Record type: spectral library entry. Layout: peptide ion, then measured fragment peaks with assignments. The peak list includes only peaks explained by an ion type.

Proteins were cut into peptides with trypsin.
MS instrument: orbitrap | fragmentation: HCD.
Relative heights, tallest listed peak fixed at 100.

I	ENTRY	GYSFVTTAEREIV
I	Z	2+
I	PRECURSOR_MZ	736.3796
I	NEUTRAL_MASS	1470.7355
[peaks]
> 102.055: 9 <E immonium>
> 120.081: 61 <F immonium>
> 136.076: 100 <Y immonium>
> 193.098: 46 <a2>
> 201.124: 29 <VT internal>
> 207.114: 22 <SF-CO internal>
> 219.150: 6 <FV-CO internal>
> 221.093: 31 <b2>
> 223.109: 5 <YS-CO internal>
> 235.109: 17 <SF internal>
> 247.146: 5 <FV internal>
> 251.104: 5 <YS internal>
> 290.115: 28 <b3-H2O>
> 308.126: 22 <b3>
> 437.185: 7 <b4-H2O>
> 516.317: 7 <y4>
> 645.361: 7 <y5>
> 716.399: 15 <y6>
> 817.446: 27 <y7>
> 900.488: 5 <y8-H2O>
> 918.494: 91 <y8>
> 1017.562: 43 <y9>
> 1164.634: 13 <y10>
> 1241.592: 5 <b11>
> 1251.663: 18 <y11>
Estimated confidence: confident, 99%